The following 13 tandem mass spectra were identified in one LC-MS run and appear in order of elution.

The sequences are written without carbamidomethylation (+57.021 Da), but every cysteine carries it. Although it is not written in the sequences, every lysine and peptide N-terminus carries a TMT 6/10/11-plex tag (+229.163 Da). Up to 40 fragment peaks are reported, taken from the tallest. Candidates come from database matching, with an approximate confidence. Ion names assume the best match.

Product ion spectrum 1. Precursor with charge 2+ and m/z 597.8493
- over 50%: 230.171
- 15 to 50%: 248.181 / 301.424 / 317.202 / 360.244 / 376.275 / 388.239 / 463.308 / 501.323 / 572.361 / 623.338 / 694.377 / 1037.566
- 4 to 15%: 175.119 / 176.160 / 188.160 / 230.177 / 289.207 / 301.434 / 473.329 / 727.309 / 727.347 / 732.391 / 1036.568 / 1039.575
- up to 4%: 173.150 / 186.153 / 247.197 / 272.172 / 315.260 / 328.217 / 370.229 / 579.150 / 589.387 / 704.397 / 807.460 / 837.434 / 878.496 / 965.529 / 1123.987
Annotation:
m/z 230.171: tag ion
m/z 289.207: a1
m/z 317.202: b1
m/z 360.244: a2
m/z 370.229: b2-H2O
m/z 376.275: y1
m/z 388.239: b2
m/z 463.308: y2
m/z 473.329: a3
m/z 501.323: b3
m/z 572.361: b4
m/z 623.338: y3
m/z 694.377: y4
m/z 704.397: a5
m/z 732.391: b5
m/z 807.460: y5
m/z 878.496: y6
Putative peptide: SALACSK
Match confidence: very high

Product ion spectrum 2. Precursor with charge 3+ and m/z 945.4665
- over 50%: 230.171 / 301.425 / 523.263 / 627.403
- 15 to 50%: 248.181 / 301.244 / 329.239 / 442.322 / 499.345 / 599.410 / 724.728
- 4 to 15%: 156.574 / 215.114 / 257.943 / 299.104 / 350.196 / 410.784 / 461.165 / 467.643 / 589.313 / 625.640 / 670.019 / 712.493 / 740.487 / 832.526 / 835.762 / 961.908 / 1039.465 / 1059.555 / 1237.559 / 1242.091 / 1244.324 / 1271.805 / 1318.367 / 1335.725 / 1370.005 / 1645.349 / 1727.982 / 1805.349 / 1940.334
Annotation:
m/z 215.114: y2-NH3
m/z 230.171: tag ion
m/z 301.244: a1
m/z 329.239: b1
m/z 442.322: b2
m/z 499.345: b3
m/z 523.263: y4
m/z 599.410: a4
m/z 627.403: b4
m/z 712.493: a5
m/z 740.487: b5
m/z 1237.559: y11-NH3
Putative peptide: VLGQLHGGPSSCSATGTNRSDQYGR
Match confidence: high

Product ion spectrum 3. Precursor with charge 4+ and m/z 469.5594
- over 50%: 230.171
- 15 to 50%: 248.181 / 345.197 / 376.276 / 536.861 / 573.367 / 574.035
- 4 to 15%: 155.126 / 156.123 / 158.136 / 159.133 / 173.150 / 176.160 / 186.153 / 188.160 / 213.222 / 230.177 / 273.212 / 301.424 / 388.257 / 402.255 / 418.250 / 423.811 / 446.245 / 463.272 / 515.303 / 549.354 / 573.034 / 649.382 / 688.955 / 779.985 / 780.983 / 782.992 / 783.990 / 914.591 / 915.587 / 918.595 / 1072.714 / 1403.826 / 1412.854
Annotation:
m/z 230.171: tag ion
m/z 345.197: b1
m/z 376.276: y1
m/z 402.255: b3²⁺
m/z 418.250: a2
m/z 423.811: y3²⁺
m/z 446.245: b2
m/z 515.303: b5²⁺
m/z 536.861: y5²⁺
m/z 1072.714: y5
Putative peptide: DTKPELKK
Match confidence: very high

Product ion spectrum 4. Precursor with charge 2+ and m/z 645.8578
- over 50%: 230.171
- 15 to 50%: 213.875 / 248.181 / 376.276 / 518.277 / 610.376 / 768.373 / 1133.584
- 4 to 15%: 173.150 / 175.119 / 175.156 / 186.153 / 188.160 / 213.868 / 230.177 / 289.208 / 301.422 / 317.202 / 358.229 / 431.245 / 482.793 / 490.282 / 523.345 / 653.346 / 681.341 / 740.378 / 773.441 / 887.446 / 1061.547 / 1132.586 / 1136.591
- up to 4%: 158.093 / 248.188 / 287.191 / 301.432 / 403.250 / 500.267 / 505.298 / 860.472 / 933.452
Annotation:
m/z 230.171: tag ion
m/z 289.208: a1
m/z 317.202: b1
m/z 376.276: y1
m/z 403.250: a2
m/z 431.245: b2
m/z 490.282: a3
m/z 500.267: b3-H2O
m/z 518.277: b3
m/z 523.345: y2
m/z 610.376: y3
m/z 653.346: a4
m/z 681.341: b4
m/z 740.378: a5
m/z 768.373: b5
m/z 773.441: y4
m/z 860.472: y5
Putative peptide: SNSYSFK
Match confidence: very high

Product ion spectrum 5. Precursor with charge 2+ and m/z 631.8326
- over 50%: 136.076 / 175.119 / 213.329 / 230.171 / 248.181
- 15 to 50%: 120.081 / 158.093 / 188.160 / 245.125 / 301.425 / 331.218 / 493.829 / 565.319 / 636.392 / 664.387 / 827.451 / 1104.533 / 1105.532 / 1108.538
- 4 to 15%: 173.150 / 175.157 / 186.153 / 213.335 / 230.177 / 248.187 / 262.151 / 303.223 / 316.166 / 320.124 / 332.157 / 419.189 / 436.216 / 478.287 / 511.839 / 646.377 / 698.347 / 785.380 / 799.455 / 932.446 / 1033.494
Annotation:
m/z 120.081: immonium F
m/z 136.076: immonium Y
m/z 158.093: y1-NH3
m/z 175.119: y1
m/z 230.171: tag ion
m/z 245.125: y2-NH3
m/z 262.151: y2
m/z 303.223: a1
m/z 331.218: b1
m/z 332.157: y3-NH3
m/z 419.189: y4-NH3
m/z 436.216: y4
m/z 478.287: b2
m/z 565.319: b3
m/z 636.392: a4
m/z 646.377: b4-H2O
m/z 664.387: b4
m/z 698.347: y6
m/z 785.380: y7
m/z 799.455: a5
m/z 827.451: b5
m/z 932.446: y8
Putative peptide: TFSVYSSSR
Match confidence: very high

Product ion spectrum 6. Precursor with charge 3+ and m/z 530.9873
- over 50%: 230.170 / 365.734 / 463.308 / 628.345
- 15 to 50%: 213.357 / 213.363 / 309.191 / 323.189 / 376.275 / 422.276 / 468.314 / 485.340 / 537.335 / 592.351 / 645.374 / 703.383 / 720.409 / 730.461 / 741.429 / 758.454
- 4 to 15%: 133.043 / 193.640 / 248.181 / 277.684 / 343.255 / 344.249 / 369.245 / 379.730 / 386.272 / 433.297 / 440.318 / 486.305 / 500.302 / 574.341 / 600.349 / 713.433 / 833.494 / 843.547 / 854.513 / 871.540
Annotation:
m/z 133.043: immonium C(cam)
m/z 193.640: b1²⁺
m/z 230.170: tag ion
m/z 323.189: b3²⁺
m/z 376.275: y1
m/z 379.730: b4²⁺
m/z 386.272: b1
m/z 463.308: y2
m/z 468.314: b2-NH3
m/z 485.340: b2
m/z 500.302: b6²⁺
m/z 574.341: y3-H2O
m/z 592.351: y3
m/z 628.345: b3-NH3
m/z 645.374: b3
m/z 703.383: y4-NH3
m/z 720.409: y4
m/z 730.461: a4
m/z 741.429: b4-NH3
m/z 758.454: b4
m/z 833.494: y5
m/z 843.547: a5
m/z 854.513: b5-NH3
m/z 871.540: b5
Putative peptide: RVCLIQESK
Match confidence: very high

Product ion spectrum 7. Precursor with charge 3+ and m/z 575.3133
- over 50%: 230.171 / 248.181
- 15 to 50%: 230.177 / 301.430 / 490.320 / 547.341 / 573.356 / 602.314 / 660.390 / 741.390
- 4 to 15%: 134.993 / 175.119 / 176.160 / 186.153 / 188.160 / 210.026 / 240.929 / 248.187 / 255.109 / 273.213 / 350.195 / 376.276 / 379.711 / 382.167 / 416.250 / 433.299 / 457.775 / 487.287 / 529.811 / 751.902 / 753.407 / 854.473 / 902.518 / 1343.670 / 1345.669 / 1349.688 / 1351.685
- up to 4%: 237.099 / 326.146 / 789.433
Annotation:
m/z 230.171: tag ion
m/z 376.276: y1
m/z 379.711: b4²⁺
m/z 416.250: b1
m/z 433.299: y2
m/z 487.287: b2
m/z 490.320: y3
m/z 573.356: y4-CH4SO
m/z 602.314: b3
m/z 660.390: y5-CH4SO
m/z 741.390: b4-NH3
m/z 789.433: y6-CH4SO
m/z 854.473: b5-NH3
m/z 902.518: y7-CH4SO
Putative peptide: WADRLESM(+15.99)GGK
Match confidence: very high

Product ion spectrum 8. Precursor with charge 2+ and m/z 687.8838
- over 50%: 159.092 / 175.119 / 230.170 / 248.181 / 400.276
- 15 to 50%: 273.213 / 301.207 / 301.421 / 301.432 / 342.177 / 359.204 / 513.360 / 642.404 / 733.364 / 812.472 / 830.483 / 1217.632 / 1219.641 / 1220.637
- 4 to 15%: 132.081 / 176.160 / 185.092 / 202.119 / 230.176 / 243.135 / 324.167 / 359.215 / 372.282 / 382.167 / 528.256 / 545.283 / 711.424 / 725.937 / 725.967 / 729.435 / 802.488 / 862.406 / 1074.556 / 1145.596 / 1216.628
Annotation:
m/z 159.092: immonium W
m/z 175.119: y1
m/z 185.092: internal-PS
m/z 230.170: tag ion
m/z 243.135: internal-LE
m/z 273.213: a1
m/z 301.207: b1
m/z 342.177: y3-NH3
m/z 359.204: y3
m/z 372.282: a2
m/z 400.276: b2
m/z 513.360: b3
m/z 528.256: y4-NH3
m/z 545.283: y4
m/z 642.404: b4
m/z 711.424: b5-H2O
m/z 729.435: b5
m/z 733.364: y6
m/z 802.488: a6
m/z 812.472: b6-H2O
m/z 830.483: b6
m/z 862.406: y7
m/z 1074.556: y9
Putative peptide: AVLESTWPSR
Match confidence: very high

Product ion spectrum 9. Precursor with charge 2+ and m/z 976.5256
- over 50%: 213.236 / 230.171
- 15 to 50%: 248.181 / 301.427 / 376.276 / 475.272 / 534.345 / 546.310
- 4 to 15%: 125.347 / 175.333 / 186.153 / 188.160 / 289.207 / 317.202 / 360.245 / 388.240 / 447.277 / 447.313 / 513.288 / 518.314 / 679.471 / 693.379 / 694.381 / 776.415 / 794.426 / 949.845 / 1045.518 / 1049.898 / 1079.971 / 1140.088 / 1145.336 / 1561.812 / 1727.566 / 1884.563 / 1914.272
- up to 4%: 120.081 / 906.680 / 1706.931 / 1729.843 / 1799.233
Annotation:
m/z 120.081: immonium F
m/z 230.171: tag ion
m/z 289.207: a1
m/z 317.202: b1
m/z 360.245: a2
m/z 376.276: y1
m/z 388.240: b2
m/z 447.277: a3
m/z 447.313: y2
m/z 475.272: b3
m/z 518.314: a4
m/z 534.345: y3
m/z 546.310: b4
m/z 693.379: b5
m/z 776.415: b6-H2O
m/z 794.426: b6
Putative peptide: SASAFTYSSSSISAK
Match confidence: very high

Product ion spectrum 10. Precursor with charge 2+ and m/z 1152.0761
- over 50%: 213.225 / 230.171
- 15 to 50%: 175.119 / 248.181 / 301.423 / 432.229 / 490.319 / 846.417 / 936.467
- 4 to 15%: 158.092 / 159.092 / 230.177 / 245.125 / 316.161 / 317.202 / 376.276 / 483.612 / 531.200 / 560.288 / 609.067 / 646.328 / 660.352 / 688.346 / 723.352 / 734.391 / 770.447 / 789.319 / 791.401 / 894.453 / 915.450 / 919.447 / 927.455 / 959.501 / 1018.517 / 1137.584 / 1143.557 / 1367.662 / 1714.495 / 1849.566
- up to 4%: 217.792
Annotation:
m/z 158.092: y1-NH3
m/z 159.092: immonium W
m/z 175.119: y1
m/z 230.171: tag ion
m/z 245.125: y2-NH3
m/z 316.161: y3-NH3
m/z 317.202: b1
m/z 432.229: b2
m/z 560.288: b3
m/z 646.328: y8
m/z 723.352: b4
m/z 915.450: y10-H2O
m/z 919.447: b6-NH3
m/z 927.455: y18-H2O²⁺
m/z 936.467: b6
m/z 1018.517: b7-NH3
m/z 1143.557: parent-NH3²⁺
m/z 1367.662: y14
Putative peptide: SDQYGRVFTSWTGGGAAASR
Match confidence: high

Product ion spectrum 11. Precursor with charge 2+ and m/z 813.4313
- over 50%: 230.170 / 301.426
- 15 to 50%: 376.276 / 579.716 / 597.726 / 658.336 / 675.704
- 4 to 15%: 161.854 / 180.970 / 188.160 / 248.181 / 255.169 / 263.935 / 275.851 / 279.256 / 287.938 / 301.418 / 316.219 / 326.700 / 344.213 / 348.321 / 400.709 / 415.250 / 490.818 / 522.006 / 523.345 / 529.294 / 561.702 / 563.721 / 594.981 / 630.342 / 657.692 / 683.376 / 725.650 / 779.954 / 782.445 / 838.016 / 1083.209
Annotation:
m/z 230.170: tag ion
m/z 316.219: a1
m/z 344.213: b1
m/z 376.276: y1
m/z 415.250: b2
m/z 523.345: y2
m/z 529.294: b3
m/z 630.342: a4
m/z 658.336: b4
m/z 683.376: y3
m/z 782.445: y4
Putative peptide: NANEWVCFK
Match confidence: very high

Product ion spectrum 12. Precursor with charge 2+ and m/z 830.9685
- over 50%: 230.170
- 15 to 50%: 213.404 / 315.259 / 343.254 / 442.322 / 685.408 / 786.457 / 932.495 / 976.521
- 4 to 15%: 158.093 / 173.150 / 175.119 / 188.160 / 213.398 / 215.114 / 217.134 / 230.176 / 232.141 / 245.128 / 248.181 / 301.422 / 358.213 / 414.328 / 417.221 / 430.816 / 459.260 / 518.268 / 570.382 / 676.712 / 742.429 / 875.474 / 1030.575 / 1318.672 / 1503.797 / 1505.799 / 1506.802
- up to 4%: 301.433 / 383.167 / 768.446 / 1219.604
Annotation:
m/z 158.093: y1-NH3
m/z 175.119: y1
m/z 215.114: y2-NH3
m/z 217.134: internal-PF-CO
m/z 230.170: tag ion
m/z 232.141: y2
m/z 245.128: internal-PF
m/z 315.259: a1
m/z 343.254: b1
m/z 358.213: internal-PFL
m/z 414.328: a2
m/z 417.221: y4
m/z 442.322: b2
m/z 459.260: internal-TPFL
m/z 518.268: y5
m/z 570.382: b3
m/z 685.408: b4
m/z 768.446: b5-H2O
m/z 786.457: b5
m/z 875.474: y8
m/z 976.521: y9
m/z 1030.575: b7
m/z 1219.604: y11
m/z 1318.672: y12
Putative peptide: LVQDTPFLTGQGR
Match confidence: very high

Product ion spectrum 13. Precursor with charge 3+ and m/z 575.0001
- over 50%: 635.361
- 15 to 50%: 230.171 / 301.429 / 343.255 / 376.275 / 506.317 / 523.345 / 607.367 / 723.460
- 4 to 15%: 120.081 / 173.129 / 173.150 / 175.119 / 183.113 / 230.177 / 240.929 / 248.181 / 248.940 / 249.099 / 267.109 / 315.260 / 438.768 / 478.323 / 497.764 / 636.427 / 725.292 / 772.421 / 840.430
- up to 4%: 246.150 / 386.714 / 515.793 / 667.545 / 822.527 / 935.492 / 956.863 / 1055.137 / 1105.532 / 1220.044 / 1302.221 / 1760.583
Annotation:
m/z 120.081: immonium F
m/z 230.171: tag ion
m/z 249.099: internal-EH-H2O
m/z 267.109: internal-EH
m/z 315.260: a1
m/z 343.255: b1
m/z 376.275: y1
m/z 386.714: b4²⁺
m/z 478.323: a2
m/z 506.317: b2
m/z 523.345: y2
m/z 607.367: a3
m/z 635.361: b3
m/z 636.427: y3
m/z 723.460: y4
m/z 772.421: b4
m/z 822.527: y5
Putative peptide: LYEHEVSLFK
Match confidence: very high

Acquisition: Material from Mus musculus was analysed. Experimental condition: run type: fraction series; material: hippocampus; time: 12 months of age; extract: RIPA-insoluble fraction (8 M urea, 2% SDS); tmt mix: wild type and N40K transgenic; fraction: 15. Digested with trypsin. Note that the data were acquired on Q Exactive HF with HCD fragmentation.